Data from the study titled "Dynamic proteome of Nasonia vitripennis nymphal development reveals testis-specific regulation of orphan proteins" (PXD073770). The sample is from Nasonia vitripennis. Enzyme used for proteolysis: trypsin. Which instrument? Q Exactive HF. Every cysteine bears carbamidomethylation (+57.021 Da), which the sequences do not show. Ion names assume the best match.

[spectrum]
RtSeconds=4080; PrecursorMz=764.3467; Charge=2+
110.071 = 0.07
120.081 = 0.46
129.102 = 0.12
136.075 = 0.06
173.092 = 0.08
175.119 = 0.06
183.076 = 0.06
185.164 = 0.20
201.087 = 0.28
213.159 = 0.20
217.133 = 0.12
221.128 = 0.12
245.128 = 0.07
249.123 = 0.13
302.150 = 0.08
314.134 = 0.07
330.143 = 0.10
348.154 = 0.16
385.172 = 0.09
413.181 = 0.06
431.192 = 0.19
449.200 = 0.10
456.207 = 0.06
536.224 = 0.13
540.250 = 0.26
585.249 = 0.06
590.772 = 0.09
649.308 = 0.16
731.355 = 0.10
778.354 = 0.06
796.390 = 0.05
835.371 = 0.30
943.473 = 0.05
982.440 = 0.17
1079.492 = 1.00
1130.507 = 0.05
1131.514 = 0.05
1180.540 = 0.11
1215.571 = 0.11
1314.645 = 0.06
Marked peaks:
175.119  y1
536.224  y4
649.308  y5
778.354  y6
835.371  y7
982.440  y8
540.250  y9++
1180.540  y10
590.772  y10++
201.087  b2
348.154  b3
449.200  b4
183.076  b2-H2O
330.143  b3-H2O
431.192  b4-H2O
173.092  a2
217.133  int(PF-CO)
221.128  int(FT-CO)
245.128  int(PF)
249.123  int(FT)
302.150  int(PFG)
120.081  imm. F
Sequences that fit:
1. EAFTPFGEISNCR 0.99
Chemical formula: C66H98N18O22S
Theoretical neutral mass: 1526.6824 Da
Matched intensity: 57%
Bonds covered: 9 of 12
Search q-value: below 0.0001
Measured neutral mass: 1526.679 Da
Order not shown by the fragments: E1-A2, S10-C12